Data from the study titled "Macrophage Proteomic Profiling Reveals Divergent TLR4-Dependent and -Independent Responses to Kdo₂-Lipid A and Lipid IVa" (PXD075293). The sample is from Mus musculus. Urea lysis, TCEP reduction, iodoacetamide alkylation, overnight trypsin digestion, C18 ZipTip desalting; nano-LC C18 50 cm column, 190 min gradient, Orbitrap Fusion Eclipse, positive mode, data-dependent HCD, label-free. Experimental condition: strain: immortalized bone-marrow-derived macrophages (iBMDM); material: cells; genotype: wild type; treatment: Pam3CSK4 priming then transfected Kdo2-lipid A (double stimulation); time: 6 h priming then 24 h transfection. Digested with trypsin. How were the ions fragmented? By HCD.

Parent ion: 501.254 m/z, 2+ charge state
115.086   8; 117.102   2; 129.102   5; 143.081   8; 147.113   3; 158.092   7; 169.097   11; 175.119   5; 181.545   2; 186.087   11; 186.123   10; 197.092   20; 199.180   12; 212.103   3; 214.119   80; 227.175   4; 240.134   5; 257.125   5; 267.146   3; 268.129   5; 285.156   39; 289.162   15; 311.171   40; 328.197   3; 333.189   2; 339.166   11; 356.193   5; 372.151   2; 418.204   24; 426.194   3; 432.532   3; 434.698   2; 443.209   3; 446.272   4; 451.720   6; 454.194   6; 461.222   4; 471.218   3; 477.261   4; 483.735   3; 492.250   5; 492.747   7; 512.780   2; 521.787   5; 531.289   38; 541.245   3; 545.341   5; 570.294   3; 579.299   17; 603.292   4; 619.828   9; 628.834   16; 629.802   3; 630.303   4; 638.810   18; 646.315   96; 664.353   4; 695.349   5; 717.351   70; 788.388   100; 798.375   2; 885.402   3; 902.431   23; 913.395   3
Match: VNAADIENR
Confidence: very high
Modifications: none | Formula: C40H68N14O16 | Monoisotopic mass: 1000.4938 Da | Explained intensity: 74% | Bond coverage: 8 of 8 | Protein: Tyrosine-protein phosphatase non-receptor type 6 (Ptpn6, P29351) | Residues: 218-226 | Organism: Mus musculus | Neutral mass: 1000.493 Da | Residues whose order the peaks leave open: none
Fragment ions: 175.119: y1 | 289.162: y2 | 418.204: y3 | 531.289: y4 | 646.315: y5 | 717.351: y6 | 788.388: y7 | 902.431: y8 | 451.720: y8²⁺ | 214.119: b2 | 285.156: b3 | 356.193: b4 | 471.218: b5 | 158.092: y1-NH3 | 885.402: y8-NH3 | 443.209: y8-NH3²⁺ | 197.092: b2-NH3 | 267.146: b3-H2O | 268.129: b3-NH3 | 339.166: b4-NH3 | 454.194: b5-NH3 | 186.123: a2 | 328.197: a4 | 492.250: parent-H2O²⁺ | 115.086: internal AA-CO | 143.081: internal AA | 186.087: internal NA | 257.125: internal NAA | 372.151: internal NAAD